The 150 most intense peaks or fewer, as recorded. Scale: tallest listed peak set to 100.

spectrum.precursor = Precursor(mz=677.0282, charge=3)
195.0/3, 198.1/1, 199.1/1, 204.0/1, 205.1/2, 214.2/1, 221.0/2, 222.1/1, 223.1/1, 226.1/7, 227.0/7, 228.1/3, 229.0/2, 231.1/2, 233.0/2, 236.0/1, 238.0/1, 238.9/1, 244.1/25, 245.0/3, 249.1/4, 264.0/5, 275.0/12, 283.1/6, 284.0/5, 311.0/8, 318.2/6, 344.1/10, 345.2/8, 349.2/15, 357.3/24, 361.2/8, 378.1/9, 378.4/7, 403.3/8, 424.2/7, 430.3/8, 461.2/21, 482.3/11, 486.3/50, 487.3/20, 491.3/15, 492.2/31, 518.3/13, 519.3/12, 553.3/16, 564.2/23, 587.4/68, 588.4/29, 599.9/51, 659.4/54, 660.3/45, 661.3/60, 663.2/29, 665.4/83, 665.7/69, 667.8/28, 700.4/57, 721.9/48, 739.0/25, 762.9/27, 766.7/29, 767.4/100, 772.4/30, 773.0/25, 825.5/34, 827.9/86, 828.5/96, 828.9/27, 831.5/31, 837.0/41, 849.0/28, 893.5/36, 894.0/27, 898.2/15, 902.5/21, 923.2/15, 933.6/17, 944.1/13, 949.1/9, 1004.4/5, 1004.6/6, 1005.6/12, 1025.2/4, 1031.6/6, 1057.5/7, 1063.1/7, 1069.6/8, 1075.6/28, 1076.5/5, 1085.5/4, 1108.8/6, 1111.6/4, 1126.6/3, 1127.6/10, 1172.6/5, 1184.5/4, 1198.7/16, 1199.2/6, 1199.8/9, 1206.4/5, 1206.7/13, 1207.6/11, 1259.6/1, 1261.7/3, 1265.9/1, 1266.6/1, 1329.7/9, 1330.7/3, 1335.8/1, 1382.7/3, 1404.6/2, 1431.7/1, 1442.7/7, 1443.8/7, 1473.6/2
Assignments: 244.1 y2, 357.3 y3, 486.3 y4, 587.4 y5, 700.4 y6, 831.5 y7, 902.5 y8, 1031.6 y9, 944.1 y18++, 1127.6 b12, 564.2 b12++, 1198.7 b13, 599.9 b13++, 1329.7 b14, 665.7 b14++, 1442.7 b15, 721.9 b15++, 772.4 b16++, 837.0 b17++, 893.5 b18++, 827.9 b17-H2O++, 487.3 y4 iso1, 588.4 y5 iso1, 1330.7 b14 iso1, 1443.8 b15 iso1
What it could be:
* AASVAGLMITT[Dehydrated]EAMITELPK (45%)
* AASVAGLMIT[Dehydrated]TEAMITELPK (25%)
* AAS[Dehydrated]VAGLMITTEAMITELPK (10%)

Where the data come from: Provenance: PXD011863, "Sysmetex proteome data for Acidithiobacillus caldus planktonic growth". The sample was sourced from Acidithiobacillus caldus. Conditions of this sample: material: planktonic cells. The proteins had been digested by trypsin. Tandem mass spectra were obtained on LTQ Orbitrap Elite. Fragment m/z values are accurate only to about 0.5.